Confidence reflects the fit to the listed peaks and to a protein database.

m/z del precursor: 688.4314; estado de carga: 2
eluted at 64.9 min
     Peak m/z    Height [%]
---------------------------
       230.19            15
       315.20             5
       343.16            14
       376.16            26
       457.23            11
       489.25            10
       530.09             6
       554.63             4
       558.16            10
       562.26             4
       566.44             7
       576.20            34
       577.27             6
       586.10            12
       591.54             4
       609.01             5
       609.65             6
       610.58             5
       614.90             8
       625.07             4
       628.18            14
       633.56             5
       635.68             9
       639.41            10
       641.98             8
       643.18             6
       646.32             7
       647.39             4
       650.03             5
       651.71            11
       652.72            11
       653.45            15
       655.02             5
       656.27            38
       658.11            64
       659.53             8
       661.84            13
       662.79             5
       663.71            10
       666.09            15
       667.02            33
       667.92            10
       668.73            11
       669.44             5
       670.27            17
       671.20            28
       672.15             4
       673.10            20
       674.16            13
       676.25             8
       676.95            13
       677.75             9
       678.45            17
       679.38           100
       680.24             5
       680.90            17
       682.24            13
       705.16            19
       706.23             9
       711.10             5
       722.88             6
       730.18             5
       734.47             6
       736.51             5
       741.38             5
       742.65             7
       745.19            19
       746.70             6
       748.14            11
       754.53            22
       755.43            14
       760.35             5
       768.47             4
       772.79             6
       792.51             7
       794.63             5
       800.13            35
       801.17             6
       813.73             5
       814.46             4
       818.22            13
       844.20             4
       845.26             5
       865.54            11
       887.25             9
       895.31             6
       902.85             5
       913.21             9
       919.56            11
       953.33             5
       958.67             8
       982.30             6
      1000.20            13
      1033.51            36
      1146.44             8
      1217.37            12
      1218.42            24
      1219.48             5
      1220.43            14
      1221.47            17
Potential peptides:
1) [+229.1629]-INTIESLK[+229.1629], 0.70
2) [+229.1629]-LNTLESLK[+229.1629], 0.30
Neutral mass: 1374.848 Da
Ion assignments (best match):
376.16: y1 +K[+229.1629]
489.25: y2 +L
576.20: y3 +S
705.16: y4 +E
818.22: y5 +I
919.56: y6 +T
1033.51: y7 +N
343.16: b1 +[+229.1629]-I
457.23: b2 +N
558.16: b3 +T
671.20: b4 +I
800.13: b5 +E
887.25: b6 +S
982.30: b7-H2O
315.20: a1
530.09: a3
679.38: p-H2O++
577.27: y3 13C
672.15: b4 13C
706.23: y4 13C
801.17: b5 13C

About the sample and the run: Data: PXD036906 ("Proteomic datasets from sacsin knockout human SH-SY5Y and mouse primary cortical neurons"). Organism of origin: Mus musculus. Lysates acetone precipitated, reduced, alkylated, trypsin digested, TMT labelled and mixed, high pH reversed-phase fractionated into 24 concatenated fractions; nanoLC C18 on Orbitrap Fusion Lumos in SPS-MS3 mode. Peptides were generated by digestion with trypsin. These are CID spectra. Expect fragment mass errors of up to 0.5 m/z.